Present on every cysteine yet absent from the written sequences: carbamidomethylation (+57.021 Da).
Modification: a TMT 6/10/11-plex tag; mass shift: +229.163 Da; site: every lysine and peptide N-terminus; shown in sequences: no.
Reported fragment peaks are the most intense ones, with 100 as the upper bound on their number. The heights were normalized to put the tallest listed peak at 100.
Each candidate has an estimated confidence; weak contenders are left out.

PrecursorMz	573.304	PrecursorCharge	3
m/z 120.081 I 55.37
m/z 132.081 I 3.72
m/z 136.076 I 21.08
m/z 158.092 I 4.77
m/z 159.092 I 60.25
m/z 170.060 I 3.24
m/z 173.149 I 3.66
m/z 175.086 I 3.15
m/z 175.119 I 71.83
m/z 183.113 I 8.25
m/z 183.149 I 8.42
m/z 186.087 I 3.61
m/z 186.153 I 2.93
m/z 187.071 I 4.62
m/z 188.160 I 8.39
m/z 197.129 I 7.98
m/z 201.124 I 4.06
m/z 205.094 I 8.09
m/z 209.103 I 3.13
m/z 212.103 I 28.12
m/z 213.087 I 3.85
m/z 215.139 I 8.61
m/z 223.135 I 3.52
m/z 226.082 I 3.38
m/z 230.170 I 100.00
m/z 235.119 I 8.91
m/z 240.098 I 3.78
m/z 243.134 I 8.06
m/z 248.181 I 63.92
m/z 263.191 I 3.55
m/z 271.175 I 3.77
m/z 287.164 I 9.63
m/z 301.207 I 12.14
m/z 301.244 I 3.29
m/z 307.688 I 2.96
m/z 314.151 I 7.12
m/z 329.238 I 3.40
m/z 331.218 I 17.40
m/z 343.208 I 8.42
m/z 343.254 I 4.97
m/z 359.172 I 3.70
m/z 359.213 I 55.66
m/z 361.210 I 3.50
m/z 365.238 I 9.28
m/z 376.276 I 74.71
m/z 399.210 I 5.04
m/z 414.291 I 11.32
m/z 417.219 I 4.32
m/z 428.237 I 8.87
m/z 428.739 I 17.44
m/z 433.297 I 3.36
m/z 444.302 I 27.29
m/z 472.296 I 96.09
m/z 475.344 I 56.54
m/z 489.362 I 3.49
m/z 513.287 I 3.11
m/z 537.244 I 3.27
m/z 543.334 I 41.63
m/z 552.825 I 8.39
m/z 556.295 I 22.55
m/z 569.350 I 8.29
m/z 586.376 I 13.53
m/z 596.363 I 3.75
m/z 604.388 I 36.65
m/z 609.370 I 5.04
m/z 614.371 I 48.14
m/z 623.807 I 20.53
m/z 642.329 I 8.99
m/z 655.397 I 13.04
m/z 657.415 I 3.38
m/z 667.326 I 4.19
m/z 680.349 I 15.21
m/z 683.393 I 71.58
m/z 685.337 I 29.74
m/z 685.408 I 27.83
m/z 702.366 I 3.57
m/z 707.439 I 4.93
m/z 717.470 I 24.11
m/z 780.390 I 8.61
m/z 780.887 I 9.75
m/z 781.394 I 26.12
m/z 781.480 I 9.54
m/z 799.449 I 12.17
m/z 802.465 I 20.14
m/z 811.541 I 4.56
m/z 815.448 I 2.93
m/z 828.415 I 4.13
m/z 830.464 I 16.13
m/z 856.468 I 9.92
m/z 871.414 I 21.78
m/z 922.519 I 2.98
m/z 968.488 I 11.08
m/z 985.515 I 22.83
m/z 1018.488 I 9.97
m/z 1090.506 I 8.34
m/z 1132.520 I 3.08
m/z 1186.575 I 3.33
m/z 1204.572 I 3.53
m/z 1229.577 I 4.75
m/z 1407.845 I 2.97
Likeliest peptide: ELPNFWEQNRR (confidence 0.99)
Mods: only the fixed ones; Chemical formula: C74[13C]4H117N22[15N]O21; Monoisotopic mass: 1716.8899 Da; Bonds covered: 10 of 10; Source protein: Carboxypeptidase D (CPD, O75976); Observed mass: 1716.890 Da
Ion assignments: Imm-F 120.081, y1-NH3 158.092, Imm-W 159.092, y1 175.119, y3++ 223.135, whole tag 230.170, y4++ 287.164, y2 331.218, internal-PNF 359.172, b1 359.213, internal-QNR 399.210, y3-NH3 428.237, a2 444.302, b2 472.296, y4-NH3 556.295, b3 569.350, y9++ 623.807, a4 655.397, y10++ 680.349, b4 683.393, y5-NH3 685.337, y5 702.366, a5 802.465, b5 830.464, y6-NH3 871.414, y7-NH3 1018.488, y8-NH3 1132.520, y9-NH3 1229.577

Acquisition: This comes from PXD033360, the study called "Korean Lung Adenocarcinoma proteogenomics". Sample origin: Homo sapiens. Recorded for this sample: material: lung tissue; clinical group: never-smoker lung adenocarcinoma without EGFR or ALK alteration; extract: tryptic peptides, high-pH reversed-phase fraction, global proteome; fraction: 4. Protease used: trypsin. The peptide ions were fragmented by HCD; the mass spectrometer was Q Exactive.